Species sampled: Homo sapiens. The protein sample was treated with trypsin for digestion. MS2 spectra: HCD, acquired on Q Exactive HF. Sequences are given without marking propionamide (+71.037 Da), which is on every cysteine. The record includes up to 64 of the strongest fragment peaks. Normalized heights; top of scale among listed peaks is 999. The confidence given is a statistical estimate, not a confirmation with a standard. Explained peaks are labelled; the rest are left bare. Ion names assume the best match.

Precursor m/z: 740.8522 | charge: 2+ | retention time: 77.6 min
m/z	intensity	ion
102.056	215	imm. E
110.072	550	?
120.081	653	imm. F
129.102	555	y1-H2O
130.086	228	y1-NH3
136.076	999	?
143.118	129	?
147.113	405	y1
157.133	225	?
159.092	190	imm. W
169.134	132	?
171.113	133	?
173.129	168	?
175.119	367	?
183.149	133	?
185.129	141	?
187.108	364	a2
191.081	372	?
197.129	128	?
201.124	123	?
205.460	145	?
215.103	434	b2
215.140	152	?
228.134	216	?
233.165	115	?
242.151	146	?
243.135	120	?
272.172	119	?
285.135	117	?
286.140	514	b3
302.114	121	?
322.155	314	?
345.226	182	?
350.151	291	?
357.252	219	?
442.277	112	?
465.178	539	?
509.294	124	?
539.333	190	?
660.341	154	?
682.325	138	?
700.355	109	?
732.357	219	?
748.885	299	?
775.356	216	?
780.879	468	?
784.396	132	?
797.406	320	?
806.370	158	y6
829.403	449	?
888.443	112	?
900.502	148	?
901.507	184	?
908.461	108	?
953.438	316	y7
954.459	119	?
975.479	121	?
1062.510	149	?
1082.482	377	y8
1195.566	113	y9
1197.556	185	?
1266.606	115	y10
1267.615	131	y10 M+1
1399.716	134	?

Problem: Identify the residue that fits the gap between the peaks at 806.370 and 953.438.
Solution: The observed gap, 147.068, agrees with the residue mass of phenylalanine (F), 147.068.

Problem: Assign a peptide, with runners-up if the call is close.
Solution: DVAIEFSQEEWK 99%

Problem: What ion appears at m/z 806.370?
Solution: For m/z 806.370, the assignment is y6: the last 6 residues (SQEEWK), charge 1+.

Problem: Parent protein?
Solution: Zinc finger protein 610 (ZNF610, Q8N9Z0), residues 28 to 39; the same sequence is also encoded elsewhere (other genes: 16).

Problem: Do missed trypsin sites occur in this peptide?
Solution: No missed cleavages.

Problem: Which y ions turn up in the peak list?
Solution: y1, y6, y7, y8, y9 and y10.